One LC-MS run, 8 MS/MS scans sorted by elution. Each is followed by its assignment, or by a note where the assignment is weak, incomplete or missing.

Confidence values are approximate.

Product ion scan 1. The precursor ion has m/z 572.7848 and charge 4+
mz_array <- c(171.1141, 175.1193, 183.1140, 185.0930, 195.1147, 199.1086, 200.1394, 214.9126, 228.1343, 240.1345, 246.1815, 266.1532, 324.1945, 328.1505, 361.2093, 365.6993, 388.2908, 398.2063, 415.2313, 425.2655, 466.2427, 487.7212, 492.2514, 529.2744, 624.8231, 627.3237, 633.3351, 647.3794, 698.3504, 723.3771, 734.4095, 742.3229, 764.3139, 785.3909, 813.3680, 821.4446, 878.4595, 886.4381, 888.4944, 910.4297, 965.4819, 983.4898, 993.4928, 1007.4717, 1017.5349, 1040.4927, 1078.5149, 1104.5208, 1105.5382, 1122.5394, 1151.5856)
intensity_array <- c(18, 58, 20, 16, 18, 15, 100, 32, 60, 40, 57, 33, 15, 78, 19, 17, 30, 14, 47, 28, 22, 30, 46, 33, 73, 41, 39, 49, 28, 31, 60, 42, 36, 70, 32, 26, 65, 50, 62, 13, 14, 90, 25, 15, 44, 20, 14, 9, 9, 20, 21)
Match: NLAPHHASPDPPAPTSASDLHR
Match confidence: very likely, 90%
Other contenders: none close
Calculated mass: 2287.1094 Da; Mass error: +0.3 ppm; Share of listed intensity explained: 43%
Annotated peaks:
m/z 200.14: a2
m/z 983.49: y9
m/z 624.82: y12(2+)
m/z 785.39: y7
m/z 228.13: b2
m/z 175.12: y1
m/z 886.44: y8
m/z 492.25: y9(2+)
m/z 627.32: y5
m/z 723.38: b7-H2O
m/z 698.35: y6
m/z 425.27: y3
m/z 1151.59: y11
m/z 1040.49: b10
m/z 195.11: int. PP
m/z 171.11: int. PT-CO
m/z 185.09: int. SP
m/z 199.11: int. PT
m/z 965.48: y9-H2O

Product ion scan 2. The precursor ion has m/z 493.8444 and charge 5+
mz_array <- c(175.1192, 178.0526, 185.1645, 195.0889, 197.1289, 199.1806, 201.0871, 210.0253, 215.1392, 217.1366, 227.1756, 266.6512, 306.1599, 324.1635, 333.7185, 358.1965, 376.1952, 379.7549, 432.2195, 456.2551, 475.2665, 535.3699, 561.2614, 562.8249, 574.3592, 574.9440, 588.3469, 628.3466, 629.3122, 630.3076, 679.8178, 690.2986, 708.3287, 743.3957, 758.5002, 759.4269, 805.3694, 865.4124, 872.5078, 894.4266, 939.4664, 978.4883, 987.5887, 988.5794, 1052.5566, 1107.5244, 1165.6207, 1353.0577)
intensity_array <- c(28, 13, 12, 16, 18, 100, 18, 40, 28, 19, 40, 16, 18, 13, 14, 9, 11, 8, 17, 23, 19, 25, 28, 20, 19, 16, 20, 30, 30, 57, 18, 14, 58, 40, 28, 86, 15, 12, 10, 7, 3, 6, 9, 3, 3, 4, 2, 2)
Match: GPHPPSGLLGHGPQEMRGPQEMR
Match confidence: very likely, 90%
Other contenders: none close
Calculated mass: 2464.1852 Da; Mass error: +0.2 ppm; Share of listed intensity explained: 20%
Annotated peaks:
m/z 708.33: y12(2+)
m/z 630.31: b7
m/z 175.12: y1
m/z 679.82: y11(2+)
m/z 306.16: y2
m/z 574.94: y15(3+)
m/z 805.37: y14(2+)

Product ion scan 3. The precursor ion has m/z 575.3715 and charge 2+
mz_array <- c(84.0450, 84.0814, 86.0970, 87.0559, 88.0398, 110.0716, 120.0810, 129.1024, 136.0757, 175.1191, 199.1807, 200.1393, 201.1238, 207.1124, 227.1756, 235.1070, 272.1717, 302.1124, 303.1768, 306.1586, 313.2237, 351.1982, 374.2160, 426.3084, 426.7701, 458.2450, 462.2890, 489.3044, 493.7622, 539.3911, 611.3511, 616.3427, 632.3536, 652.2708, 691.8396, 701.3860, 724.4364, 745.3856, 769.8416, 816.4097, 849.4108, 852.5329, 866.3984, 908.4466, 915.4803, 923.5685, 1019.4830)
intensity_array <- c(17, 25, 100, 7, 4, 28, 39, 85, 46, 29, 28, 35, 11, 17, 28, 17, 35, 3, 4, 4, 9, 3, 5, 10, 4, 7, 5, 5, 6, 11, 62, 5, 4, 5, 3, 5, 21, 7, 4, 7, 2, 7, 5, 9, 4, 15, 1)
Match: ILAKLPIEPR
Match confidence: near certain, 99%
Other contenders: none close
Calculated mass: 1148.7281 Da; Mass error: +0.3 ppm; Share of listed intensity explained: 56%
Annotated peaks:
m/z 86.10: immonium L/I
m/z 611.35: y5
m/z 272.17: y2
m/z 200.14: int. AK
m/z 175.12: y1
m/z 199.18: a2
m/z 227.18: b2
m/z 84.08: immonium K-NH3
m/z 724.44: y6
m/z 84.05: immonium E-H2O
m/z 923.57: y8
m/z 539.39: b5
m/z 426.31: b4
m/z 313.22: int. LAK
m/z 852.53: y7
m/z 462.29: y8(2+)
m/z 426.77: y7(2+)

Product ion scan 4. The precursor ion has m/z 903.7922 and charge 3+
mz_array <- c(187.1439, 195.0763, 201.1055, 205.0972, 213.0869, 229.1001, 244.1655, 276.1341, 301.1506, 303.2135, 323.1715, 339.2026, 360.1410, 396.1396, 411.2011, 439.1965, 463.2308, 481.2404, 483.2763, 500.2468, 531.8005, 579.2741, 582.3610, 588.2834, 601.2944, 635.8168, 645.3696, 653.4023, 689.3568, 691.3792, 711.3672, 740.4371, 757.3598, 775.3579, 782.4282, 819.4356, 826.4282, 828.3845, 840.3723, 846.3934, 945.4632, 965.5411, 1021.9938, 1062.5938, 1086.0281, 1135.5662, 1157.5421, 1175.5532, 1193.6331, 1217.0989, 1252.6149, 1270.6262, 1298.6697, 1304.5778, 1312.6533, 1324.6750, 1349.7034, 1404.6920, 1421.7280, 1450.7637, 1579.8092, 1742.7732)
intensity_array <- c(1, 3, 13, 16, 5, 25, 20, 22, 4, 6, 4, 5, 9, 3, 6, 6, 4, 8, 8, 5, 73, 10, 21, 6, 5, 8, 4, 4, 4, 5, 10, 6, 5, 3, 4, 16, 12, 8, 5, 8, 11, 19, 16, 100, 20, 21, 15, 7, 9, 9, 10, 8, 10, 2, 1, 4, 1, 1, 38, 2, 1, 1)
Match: AAASAQTSSAVETLPMMPPQSAPIQPK
Match confidence: near certain, 99%
Other contenders: none close
Calculated mass: 2708.3513 Da; Mass error: +1.3 ppm; Share of listed intensity explained: 64%
Annotated peaks:
m/z 1062.59: y10
m/z 531.80: y10(2+)
m/z 1421.73: y13
m/z 229.10: int. PM
m/z 582.36: y5
m/z 244.17: y2
m/z 965.54: y9
m/z 1157.54: b13-H2O
m/z 201.11: int. PM-CO
m/z 945.46: b11
m/z 711.37: y13(2+)
m/z 1193.63: y11
m/z 360.14: int. PMM
m/z 846.39: b10
m/z 483.28: y9(2+)
m/z 828.38: b10-H2O
m/z 1270.63: b14-H2O
m/z 481.24: int. PPQSA
m/z 1175.55: b13
m/z 740.44: y7
m/z 339.20: int. PIQ
m/z 500.25: b6
m/z 601.29: b7
m/z 323.17: int. PPQ
m/z 653.40: y6
m/z 301.15: b4
m/z 1324.68: y12
m/z 775.36: b9
m/z 1404.69: y13-NH3

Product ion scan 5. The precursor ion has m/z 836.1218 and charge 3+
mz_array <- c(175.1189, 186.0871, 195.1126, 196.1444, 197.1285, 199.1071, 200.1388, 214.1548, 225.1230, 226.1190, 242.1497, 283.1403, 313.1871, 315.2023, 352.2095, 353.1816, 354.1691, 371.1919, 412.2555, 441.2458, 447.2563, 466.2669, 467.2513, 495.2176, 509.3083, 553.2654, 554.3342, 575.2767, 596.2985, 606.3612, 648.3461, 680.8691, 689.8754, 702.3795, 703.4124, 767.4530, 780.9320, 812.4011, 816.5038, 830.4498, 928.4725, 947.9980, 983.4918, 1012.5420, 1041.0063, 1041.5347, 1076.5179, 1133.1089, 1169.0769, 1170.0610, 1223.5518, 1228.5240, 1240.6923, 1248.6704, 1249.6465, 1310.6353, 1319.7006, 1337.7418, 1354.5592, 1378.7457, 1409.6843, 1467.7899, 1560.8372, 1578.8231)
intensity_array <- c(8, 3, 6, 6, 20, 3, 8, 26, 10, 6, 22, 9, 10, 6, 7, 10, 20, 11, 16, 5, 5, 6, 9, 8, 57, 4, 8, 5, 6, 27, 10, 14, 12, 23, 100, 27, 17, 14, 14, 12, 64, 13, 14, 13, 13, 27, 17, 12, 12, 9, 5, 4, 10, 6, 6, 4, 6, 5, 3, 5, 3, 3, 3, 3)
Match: QIELEQAVQNIAKLPEPSAAAASK
Match confidence: very likely, 90%
Other contenders: none close
Calculated mass: 2505.3439 Da; Mass error: -0.1 ppm; Share of listed intensity explained: 33%
Annotated peaks:
m/z 928.47: y10
m/z 214.15: a2
m/z 702.38: y8
m/z 242.15: b2
m/z 354.17: b3-NH3
m/z 780.93: b14-H2O(2+)
m/z 1133.11: y22(2+)
m/z 830.45: p-NH3(3+)
m/z 371.19: b3
m/z 225.12: b2-NH3
m/z 353.18: b3-H2O
m/z 1240.69: y13
m/z 467.25: b4-NH3
m/z 596.30: b5-NH3
m/z 1249.65: b11-NH3
m/z 1319.70: b12-H2O
m/z 1248.67: b11-H2O
m/z 466.27: b4-H2O
m/z 447.26: y5
m/z 553.27: int. PEPSAA

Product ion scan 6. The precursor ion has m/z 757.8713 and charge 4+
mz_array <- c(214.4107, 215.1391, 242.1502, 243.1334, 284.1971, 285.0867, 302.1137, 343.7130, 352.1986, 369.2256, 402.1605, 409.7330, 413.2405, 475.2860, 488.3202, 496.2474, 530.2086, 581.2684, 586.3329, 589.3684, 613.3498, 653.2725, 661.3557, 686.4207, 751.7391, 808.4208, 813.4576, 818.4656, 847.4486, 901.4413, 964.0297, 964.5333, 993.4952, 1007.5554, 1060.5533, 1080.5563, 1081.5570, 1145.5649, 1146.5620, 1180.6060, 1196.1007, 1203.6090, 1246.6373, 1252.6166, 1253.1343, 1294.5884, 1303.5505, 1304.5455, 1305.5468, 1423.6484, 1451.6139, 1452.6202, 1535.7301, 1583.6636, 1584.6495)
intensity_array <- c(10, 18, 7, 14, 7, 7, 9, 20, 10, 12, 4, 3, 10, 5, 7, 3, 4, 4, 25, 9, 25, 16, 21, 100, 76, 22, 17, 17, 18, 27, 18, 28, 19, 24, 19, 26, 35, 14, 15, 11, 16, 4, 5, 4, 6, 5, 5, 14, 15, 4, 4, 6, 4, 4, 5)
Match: SGLSQVNQHDIDQLQSDAVNAFGESLQK
Match confidence: toss-up, 60%
Other contenders: none close
Annotated peaks:
m/z 808.42: y7
m/z 661.36: y6
m/z 993.50: y9
m/z 1146.56: y11-NH3
m/z 475.29: y4
m/z 1294.59: b12
m/z 1535.73: b14

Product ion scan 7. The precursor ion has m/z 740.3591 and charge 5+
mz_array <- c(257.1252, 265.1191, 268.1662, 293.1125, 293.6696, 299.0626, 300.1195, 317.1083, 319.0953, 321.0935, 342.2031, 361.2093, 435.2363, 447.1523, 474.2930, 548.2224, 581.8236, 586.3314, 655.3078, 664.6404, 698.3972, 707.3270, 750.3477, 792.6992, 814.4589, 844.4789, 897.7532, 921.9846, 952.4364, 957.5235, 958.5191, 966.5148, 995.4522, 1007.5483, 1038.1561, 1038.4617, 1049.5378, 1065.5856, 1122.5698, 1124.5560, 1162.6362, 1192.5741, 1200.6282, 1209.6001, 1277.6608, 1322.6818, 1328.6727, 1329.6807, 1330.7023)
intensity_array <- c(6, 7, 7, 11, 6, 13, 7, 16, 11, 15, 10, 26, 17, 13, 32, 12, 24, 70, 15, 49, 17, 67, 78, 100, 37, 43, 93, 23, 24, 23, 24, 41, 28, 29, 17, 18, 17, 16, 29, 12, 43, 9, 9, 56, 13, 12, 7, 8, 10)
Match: MLSDREREMAEIRDQMQQQLSDYEQLLDVK
Match confidence: very likely, 90%
Other contenders: none close
Calculated mass: 3696.7546 Da; Mass error: +1.2 ppm; Share of listed intensity explained: 46%
Annotated peaks:
m/z 792.70: b19(3+)
m/z 897.75: b22(3+)
m/z 707.33: b17(3+)
m/z 1209.60: y10
m/z 664.64: b16(3+)
m/z 844.48: y7
m/z 474.29: y4
m/z 1122.57: y9
m/z 1007.55: y8
m/z 361.21: y3
m/z 1322.68: y11
m/z 293.11: int. YE
m/z 342.20: int. LLD
m/z 1192.57: y10-NH3
m/z 265.12: int. YE-CO
m/z 257.13: int. QQ

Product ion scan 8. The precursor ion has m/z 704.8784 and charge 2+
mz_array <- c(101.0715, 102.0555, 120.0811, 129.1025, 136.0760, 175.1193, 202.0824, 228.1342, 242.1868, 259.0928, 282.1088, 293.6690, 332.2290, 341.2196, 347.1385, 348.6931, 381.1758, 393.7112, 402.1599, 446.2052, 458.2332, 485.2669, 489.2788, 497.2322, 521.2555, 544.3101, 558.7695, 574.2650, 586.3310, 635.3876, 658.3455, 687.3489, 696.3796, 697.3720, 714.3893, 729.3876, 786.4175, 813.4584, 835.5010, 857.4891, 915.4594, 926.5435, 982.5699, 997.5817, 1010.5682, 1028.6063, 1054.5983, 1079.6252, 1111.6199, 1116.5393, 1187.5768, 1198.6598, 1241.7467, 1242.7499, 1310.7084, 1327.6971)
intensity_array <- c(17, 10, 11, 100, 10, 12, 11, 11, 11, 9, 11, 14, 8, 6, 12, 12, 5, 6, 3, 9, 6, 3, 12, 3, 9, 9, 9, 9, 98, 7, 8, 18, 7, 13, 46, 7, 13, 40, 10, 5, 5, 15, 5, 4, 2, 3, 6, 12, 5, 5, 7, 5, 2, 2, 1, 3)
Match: EEAPFSLLFLSR
Match confidence: very likely, 90%
Other contenders: none close
Calculated mass: 1407.7398 Da; Mass error: +1.7 ppm; Share of listed intensity explained: 11%
Annotated peaks:
m/z 1079.63: y9
m/z 175.12: y1
m/z 120.08: immonium F
m/z 835.50: y7
m/z 102.06: a1
m/z 259.09: b2
m/z 635.39: y5
m/z 982.57: y8

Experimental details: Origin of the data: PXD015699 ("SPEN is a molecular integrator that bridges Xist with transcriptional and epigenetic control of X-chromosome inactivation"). Sampled organism(s): Mus musculus. The sample: material: nuclear extract; extract: GFP-trap immunoprecipitate. Enzymatic digestion was performed using trypsin. Fragmentation was carried out by HCD, with Q Exactive HF-X as the instrument.